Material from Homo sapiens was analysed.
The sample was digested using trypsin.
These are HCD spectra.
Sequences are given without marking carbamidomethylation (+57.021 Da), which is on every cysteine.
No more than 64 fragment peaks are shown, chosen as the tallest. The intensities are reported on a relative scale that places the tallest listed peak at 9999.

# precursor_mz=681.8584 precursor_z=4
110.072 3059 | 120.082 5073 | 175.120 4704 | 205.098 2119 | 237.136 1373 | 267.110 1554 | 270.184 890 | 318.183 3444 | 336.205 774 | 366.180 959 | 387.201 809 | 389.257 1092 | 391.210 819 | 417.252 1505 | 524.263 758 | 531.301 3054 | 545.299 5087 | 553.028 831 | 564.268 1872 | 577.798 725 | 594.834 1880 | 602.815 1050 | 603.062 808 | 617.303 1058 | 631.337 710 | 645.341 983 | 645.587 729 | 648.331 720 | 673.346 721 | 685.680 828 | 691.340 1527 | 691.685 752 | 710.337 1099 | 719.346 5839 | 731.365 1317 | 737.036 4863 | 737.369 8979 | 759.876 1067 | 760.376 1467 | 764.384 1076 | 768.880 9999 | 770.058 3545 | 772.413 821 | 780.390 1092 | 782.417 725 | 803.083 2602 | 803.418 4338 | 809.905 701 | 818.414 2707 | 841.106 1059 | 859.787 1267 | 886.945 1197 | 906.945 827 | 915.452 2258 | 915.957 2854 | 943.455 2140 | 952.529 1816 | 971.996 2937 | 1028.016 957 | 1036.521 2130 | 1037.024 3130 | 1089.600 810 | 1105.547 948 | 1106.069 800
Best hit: FGIVVHELGHVVGFWHEHTRPDR (99%)
Elemental formula: C126H182N38O31
Share of listed intensity explained: 82%
Bond coverage: 17 of 22
Source protein: Bone morphogenetic protein 1 (BMP1, P13497)
Location: 208-230
Stretches of unproven order: G13-F14, H16-E17, H18-R20, P21-D22
Ion assignments:
110.072: immonium H
120.082: immonium F
175.120: y1+
205.098: b2+
237.136: int VH
267.110: int HE
270.184: int GIV
318.183: b3+
336.205: int VVH
366.180: int VHE
387.201: y3+
389.257: a4+
391.210: y6++
417.252: b4+
524.263: y8++
545.299: b10++
594.834: b11++
617.303: y9++
648.331: y16+++
710.337: y11-H2O++
719.346: y11++
737.036: y18+++
737.369: y18+++ isotope
759.876: y12-H2O++
760.376: y12-H2O++ isotope
764.384: y6-NH3+
768.880: y12++
770.058: y19+++
782.417: b7+
803.083: y20+++
803.418: y20+++ isotope
809.905: y13-NH3++
818.414: y13++
859.787: y22+++
886.945: y14++
906.945: y15-NH3++
915.452: y15++
915.957: y15++ isotope
952.529: b9+
971.996: y16++
1028.016: y17-NH3++
1036.521: y17++
1037.024: y17++ isotope
1089.600: b10+